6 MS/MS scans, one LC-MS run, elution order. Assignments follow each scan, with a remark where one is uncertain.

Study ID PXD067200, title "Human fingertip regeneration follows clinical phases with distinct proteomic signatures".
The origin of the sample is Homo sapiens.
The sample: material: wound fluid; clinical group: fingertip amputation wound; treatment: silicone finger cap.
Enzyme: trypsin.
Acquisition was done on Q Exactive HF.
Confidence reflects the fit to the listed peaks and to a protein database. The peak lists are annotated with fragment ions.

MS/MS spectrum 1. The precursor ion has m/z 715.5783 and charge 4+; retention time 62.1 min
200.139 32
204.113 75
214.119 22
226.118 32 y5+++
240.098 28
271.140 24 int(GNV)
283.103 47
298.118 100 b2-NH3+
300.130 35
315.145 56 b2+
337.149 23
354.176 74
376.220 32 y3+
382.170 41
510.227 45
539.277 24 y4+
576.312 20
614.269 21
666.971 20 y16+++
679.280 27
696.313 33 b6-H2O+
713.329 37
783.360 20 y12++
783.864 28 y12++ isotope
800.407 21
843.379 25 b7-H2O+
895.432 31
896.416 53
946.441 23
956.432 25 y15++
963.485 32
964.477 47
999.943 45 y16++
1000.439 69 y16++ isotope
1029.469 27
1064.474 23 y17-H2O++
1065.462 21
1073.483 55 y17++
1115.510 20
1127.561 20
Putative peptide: WQEGNVFSC[+57.0215]SVMHEALH[+57.0215]NHYTQK
Match confidence: doubtful, 10%
Lower-ranked matches: WQEGNVFSC[+57.0215]SVMHEALHNH[+57.0215]YTQK (doubtful, 10%); WQEGNVFSC[+57.0215]SVMH[+57.0215]EALHNHYTQK (doubtful, 10%); anything else (leaning, 70%)
Too few site-determining ions to place the modification firmly.

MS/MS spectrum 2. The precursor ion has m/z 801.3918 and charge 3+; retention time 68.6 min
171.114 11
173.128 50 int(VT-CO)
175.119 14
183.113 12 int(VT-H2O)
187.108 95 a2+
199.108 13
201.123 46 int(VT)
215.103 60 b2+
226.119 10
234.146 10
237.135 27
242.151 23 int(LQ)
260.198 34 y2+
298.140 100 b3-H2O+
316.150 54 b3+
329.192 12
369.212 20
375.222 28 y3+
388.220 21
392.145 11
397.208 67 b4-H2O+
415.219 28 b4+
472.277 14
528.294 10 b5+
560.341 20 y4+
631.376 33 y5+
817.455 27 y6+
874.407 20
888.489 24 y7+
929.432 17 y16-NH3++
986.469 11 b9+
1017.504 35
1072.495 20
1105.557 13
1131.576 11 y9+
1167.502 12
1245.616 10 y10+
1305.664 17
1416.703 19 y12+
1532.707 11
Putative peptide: DVTVLQNTDGNNNEAWAK[+57.0215]DLK
Match confidence: leaning, 75%
Lower-ranked matches: anything else (doubtful, 25%)

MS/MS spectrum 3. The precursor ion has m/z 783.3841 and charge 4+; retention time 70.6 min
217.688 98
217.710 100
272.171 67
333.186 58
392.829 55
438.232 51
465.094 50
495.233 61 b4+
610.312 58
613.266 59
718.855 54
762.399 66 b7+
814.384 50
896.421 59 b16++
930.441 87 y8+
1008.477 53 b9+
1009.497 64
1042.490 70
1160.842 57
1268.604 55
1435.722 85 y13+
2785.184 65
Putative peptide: DKNHPAVVM[+15.9949]WSVANEPASHLESAGYYLK selected as M+1
Match confidence: tentative, 55%
Lower-ranked matches: anything else (tentative, 45%)

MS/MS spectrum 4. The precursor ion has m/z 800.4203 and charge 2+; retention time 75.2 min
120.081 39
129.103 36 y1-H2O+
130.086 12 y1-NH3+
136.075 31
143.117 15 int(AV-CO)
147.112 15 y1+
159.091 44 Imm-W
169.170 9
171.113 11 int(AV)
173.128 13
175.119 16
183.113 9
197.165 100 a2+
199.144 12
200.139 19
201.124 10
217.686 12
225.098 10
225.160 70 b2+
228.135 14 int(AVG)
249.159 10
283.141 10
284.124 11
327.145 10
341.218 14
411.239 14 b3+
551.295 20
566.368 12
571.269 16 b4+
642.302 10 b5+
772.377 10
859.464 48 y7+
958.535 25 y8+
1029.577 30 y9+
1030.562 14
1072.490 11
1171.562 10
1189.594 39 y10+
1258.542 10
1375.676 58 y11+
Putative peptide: [+26.0157]-VVWC[+57.0215]AVGEQELRK
Match confidence: fairly confident, 85%
Lower-ranked matches: anything else (doubtful, 15%)
Precursor mass error: +1.3 ppm
Residues the ladder does not order: V1-V2, G7-R12

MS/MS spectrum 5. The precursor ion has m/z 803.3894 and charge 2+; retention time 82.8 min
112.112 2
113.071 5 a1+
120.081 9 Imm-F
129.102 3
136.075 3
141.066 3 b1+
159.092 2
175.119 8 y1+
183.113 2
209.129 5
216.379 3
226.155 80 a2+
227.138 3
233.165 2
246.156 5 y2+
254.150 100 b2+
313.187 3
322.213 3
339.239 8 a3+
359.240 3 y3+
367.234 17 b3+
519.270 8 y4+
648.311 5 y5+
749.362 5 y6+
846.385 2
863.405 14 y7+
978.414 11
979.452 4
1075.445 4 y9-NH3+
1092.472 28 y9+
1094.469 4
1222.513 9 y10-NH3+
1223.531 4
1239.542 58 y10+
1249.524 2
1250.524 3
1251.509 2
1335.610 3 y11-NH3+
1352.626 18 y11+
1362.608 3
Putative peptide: [+26.0157]-NLLFNDNTEC[+57.0215]LAR
Match confidence: fairly confident, 85%
Lower-ranked matches: anything else (doubtful, 15%)
Precursor mass error: +1.6 ppm
Residues the ladder does not order: N5-D6

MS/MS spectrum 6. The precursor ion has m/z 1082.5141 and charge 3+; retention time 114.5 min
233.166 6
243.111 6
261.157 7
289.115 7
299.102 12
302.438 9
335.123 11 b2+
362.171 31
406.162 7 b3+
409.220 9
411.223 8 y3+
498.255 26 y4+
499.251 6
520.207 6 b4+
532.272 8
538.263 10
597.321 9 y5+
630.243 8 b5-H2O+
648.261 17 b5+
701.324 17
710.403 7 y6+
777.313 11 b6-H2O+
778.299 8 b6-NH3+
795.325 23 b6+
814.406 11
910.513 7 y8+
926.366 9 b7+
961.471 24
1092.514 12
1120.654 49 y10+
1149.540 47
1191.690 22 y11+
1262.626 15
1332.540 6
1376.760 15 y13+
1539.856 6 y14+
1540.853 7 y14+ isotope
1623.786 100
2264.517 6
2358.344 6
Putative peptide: [+42.0106]-EYANQFMWEYSTNYGQAPLSLLVSYTK
Match confidence: fairly confident, 90%
Elemental formula: C150H213N33O46S
Precursor mass error: +4.4 ppm
Residues the ladder does not order: E1-Y2, W8-N13, G15-Q16, P18-L19, S20-L21, Y25-K27